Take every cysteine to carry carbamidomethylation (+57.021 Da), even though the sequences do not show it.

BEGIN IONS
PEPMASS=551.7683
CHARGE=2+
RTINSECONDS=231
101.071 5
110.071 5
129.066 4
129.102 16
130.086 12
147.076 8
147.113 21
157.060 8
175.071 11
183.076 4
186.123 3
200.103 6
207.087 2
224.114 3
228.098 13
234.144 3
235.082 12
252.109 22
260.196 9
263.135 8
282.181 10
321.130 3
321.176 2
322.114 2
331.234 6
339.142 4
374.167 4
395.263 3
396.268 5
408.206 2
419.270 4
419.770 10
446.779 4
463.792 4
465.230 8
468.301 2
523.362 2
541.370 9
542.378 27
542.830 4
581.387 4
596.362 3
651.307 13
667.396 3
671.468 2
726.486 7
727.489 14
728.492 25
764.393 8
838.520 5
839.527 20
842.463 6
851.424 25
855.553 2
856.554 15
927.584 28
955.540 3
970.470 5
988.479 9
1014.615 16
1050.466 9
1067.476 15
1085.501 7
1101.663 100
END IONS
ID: NHSIWGSSSK - 99%
Modifications: none; Precursor mass error: +1.6 ppm; Cleavages seen: 9 of 9; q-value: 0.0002; Precursor neutral mass: 1101.522 Da; Residues whose order the peaks leave open: none
Peaks accounted for:
110.071	H immonium
129.102	y1-H2O
130.086	y1-NH3
147.113	y1
224.114	a2
234.144	y2
235.082	b2-NH3
252.109	b2
321.130	b3-H2O
321.176	y3
322.114	b3-NH3
339.142	b3
408.206	y4
465.230	y5
651.307	y6
764.393	y7
851.424	y8
970.470	y9-H2O
988.479	y9

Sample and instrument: Protease used: trypsin. The experiment used Orbitrap Fusion Lumos as its mass spectrometer.